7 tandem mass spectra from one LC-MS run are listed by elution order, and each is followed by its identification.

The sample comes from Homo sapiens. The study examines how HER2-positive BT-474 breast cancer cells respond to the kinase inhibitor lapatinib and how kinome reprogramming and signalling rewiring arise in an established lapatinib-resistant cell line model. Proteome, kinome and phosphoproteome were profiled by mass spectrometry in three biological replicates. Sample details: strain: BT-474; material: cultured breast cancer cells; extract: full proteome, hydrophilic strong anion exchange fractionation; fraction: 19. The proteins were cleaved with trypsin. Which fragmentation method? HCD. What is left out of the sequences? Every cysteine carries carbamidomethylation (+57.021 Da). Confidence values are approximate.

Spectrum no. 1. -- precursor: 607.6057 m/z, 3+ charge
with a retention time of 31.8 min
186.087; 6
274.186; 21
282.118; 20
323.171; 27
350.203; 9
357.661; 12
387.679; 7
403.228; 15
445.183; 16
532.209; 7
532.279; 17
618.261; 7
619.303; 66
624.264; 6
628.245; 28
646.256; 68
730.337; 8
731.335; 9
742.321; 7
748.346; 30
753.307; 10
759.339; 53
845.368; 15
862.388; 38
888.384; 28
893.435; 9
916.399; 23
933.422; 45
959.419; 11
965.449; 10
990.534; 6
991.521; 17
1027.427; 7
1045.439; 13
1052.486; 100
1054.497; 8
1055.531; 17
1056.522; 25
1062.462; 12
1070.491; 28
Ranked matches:
* [+43.0058]-THYSNIEANESEEVR - 99%
Calculated monoisotopic mass: 1819.7973 Da
Error: -1.1 ppm
Source protein: Calpain small subunit 1 (CAPNS1, P04632)
Protein's organism: Homo sapiens
Precursor neutral mass: 1819.795 Da
Identified fragments: 186.087 [internal AN], 274.186 [y2], 282.118 [b2], 403.228 [y3], 445.183 [b3], 532.209 [b4], 618.261 [a5], 619.303 [y5], 628.245 [b5-H2O], 646.256 [b5], 730.337 [y6-H2O], 742.321 [b6-NH3], 748.346 [y6], 759.339 [b6], 845.368 [y7-NH3], 862.388 [y7], 888.384 [b7], 916.399 [y8-NH3], 933.422 [y8], 959.419 [b8], 1045.439 [y9-NH3], 1062.462 [y9]

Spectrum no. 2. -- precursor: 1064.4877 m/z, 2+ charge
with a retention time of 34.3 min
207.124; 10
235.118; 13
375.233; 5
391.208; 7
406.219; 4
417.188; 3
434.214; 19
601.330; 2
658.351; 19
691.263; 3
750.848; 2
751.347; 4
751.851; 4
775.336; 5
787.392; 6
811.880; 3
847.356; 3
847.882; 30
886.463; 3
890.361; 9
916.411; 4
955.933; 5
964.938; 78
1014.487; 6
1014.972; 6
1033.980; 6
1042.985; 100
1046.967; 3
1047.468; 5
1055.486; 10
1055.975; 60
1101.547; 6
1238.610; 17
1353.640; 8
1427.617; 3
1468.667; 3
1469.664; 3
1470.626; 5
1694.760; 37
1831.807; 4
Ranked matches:
* [+43.0058]-GVPHPEDDHSQVEGPESLR - 99%
Calculated monoisotopic mass: 2126.9617 Da
Error: -0.4 ppm
Source protein: Pyridoxal-dependent decarboxylase domain-containing protein 1 (PDXDC1, Q6P996)
Protein's organism: Homo sapiens
Precursor neutral mass: 2126.961 Da
Identified fragments: 207.124 [internal PH-CO], 235.118 [internal PH], 375.233 [y3], 406.219 [a4], 434.214 [b4], 601.330 [y5], 658.351 [y6], 691.263 [internal PHPEDD], 775.336 [b7], 787.392 [y7], 847.882 [y15++], 886.463 [y8], 890.361 [b8], 916.411 [y16++], 955.933 [y17-H2O++], 964.938 [y17++], 1055.486 [precursor-H2O++], 1055.975 [precursor-NH3++], 1101.547 [y10], 1238.610 [y11], 1353.640 [y12], 1468.667 [y13], 1469.664 [y13 M+1], 1470.626 [b13], 1694.760 [y15], 1831.807 [y16]

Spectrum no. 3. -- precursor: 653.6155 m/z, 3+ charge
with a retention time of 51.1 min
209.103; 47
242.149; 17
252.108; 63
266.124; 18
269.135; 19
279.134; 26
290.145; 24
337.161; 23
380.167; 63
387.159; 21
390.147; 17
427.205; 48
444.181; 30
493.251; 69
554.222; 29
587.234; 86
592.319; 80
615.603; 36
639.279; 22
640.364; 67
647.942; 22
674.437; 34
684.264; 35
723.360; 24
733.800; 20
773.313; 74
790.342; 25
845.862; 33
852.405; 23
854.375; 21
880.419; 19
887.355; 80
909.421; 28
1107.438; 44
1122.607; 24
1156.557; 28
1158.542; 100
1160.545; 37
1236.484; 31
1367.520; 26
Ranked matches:
* [+43.0058]-AHQLVMEGYNWCHDR - 99%
Calculated monoisotopic mass: 1957.8312 Da
Error: -3.3 ppm
Precursor neutral mass: 1957.825 Da
Identified fragments: 242.149 [internal QL], 252.108 [b2], 266.124 [internal HQ], 290.145 [y2], 380.167 [b3], 387.159 [y5++], 427.205 [y3], 444.181 [y6++], 493.251 [b4], 554.222 [y8++], 587.234 [y4], 592.319 [b5], 615.603 [y14+++], 647.942 [precursor-NH3+++], 684.264 [y10++], 723.360 [b6], 733.800 [y11++], 773.313 [y5], 790.342 [y12++], 845.862 [y13-NH3++], 852.405 [b7], 854.375 [y13++], 887.355 [y6], 909.421 [b8], 1107.438 [y8], 1236.484 [y9], 1367.520 [y10]

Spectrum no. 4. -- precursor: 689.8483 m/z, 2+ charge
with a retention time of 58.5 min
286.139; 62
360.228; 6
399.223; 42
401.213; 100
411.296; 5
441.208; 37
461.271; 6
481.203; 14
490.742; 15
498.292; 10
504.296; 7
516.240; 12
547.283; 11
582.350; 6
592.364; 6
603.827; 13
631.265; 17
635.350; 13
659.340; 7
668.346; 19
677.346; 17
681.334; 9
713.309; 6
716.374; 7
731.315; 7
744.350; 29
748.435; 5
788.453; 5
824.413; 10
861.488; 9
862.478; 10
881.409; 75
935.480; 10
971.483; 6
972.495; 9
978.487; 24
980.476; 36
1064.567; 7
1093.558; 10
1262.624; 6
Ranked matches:
* [+43.0058]-ELLVHLDDPER - 99%
Calculated monoisotopic mass: 1377.6888 Da
Error: -4.9 ppm
Source protein: Dynein axonemal assembly factor 5 (DNAAF5, Q86Y56)
Protein's organism: Homo sapiens
Precursor neutral mass: 1377.682 Da
Identified fragments: 286.139 [b2], 399.223 [b3], 401.213 [y3], 441.208 [y7++], 481.203 [internal HLDD], 490.742 [y8++], 498.292 [b4], 516.240 [y4], 547.283 [y9++], 603.827 [y10++], 631.265 [y5], 635.350 [b5], 681.334 [precursor-NH3++], 744.350 [y6], 748.435 [b6], 881.409 [y7], 978.487 [b8], 980.476 [y8], 1093.558 [y9]

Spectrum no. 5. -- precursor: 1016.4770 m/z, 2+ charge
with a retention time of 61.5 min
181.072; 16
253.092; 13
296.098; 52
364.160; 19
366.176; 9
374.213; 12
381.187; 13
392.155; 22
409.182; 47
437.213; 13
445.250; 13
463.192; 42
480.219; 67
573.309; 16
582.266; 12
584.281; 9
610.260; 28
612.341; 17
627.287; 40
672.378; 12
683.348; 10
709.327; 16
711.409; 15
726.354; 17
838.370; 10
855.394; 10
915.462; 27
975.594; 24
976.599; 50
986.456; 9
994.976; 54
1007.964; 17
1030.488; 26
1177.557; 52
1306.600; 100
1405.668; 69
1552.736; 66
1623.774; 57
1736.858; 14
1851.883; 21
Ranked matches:
* [+43.0058]-HDIAFVEFDNEVQAGAAR - 99%
Calculated monoisotopic mass: 2030.9446 Da
Error: -2.5 ppm
Source protein: U1 small nuclear ribonucleoprotein A (SNRPA, P09012)
Protein's organism: Homo sapiens
Precursor neutral mass: 2030.939 Da
Identified fragments: 181.072 [b1], 296.098 [b2], 374.213 [y4], 381.187 [a3], 409.182 [b3], 445.250 [y5], 480.219 [b4], 573.309 [y6], 627.287 [b5], 672.378 [y7], 726.354 [b6], 855.394 [b7], 915.462 [y9], 1007.964 [precursor-NH3++], 1030.488 [y10], 1177.557 [y11], 1306.600 [y12], 1405.668 [y13], 1552.736 [y14], 1623.774 [y15], 1736.858 [y16], 1851.883 [y17]

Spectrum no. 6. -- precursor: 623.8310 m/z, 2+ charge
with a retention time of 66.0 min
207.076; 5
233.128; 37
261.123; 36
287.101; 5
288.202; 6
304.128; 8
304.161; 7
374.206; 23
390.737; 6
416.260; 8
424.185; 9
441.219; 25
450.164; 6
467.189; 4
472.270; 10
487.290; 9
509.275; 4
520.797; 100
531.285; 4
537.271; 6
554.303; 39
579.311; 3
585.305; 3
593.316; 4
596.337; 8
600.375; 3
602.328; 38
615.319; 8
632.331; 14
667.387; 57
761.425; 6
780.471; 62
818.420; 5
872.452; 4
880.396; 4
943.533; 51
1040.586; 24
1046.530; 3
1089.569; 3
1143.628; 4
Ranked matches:
* [+43.0058]-YPYLLLHER - 99%
Calculated monoisotopic mass: 1245.6506 Da
Error: -2.5 ppm
Source protein: Probable helicase senataxin (SETX, Q7Z333)
Protein's organism: Homo sapiens
Precursor neutral mass: 1245.647 Da
Identified fragments: 207.076 [b1], 233.128 [internal PY-CO], 261.123 [internal PY], 304.128 [b2], 304.161 [y2], 374.206 [internal PYL], 390.737 [y6++], 441.219 [y3], 467.189 [b3], 472.270 [y7++], 487.290 [internal PYLL], 520.797 [y8++], 537.271 [y4-NH3], 554.303 [y4], 600.375 [internal PYLLL], 615.319 [precursor-NH3++], 667.387 [y5], 780.471 [y6], 943.533 [y7], 1040.586 [y8]

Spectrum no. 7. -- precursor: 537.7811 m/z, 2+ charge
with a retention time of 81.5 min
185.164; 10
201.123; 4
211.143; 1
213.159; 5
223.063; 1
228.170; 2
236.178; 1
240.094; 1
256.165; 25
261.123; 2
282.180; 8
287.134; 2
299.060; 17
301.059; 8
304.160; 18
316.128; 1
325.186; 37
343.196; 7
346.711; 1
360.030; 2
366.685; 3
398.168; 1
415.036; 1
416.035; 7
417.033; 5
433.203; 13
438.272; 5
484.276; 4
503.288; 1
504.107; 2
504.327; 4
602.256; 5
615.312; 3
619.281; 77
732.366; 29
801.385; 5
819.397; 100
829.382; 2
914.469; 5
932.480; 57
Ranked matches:
* [+43.0058]-VLSIWEER - 99%
Calculated monoisotopic mass: 1073.5506 Da
Error: -2.7 ppm
Source protein: Regulation of nuclear pre-mRNA domain-containing protein 1A (RPRD1A, Q96P16)
Protein's organism: Homo sapiens
Precursor neutral mass: 1073.548 Da
Identified fragments: 201.123 [internal LS], 228.170 [a2], 256.165 [b2], 287.134 [y2-NH3], 304.160 [y2], 316.128 [internal WE], 325.186 [b3-H2O], 343.196 [b3], 366.685 [y5++], 433.203 [y3], 438.272 [b4-H2O], 602.256 [y4-NH3], 619.281 [y4], 732.366 [y5], 801.385 [y6-H2O], 819.397 [y6], 914.469 [y7-H2O], 932.480 [y7]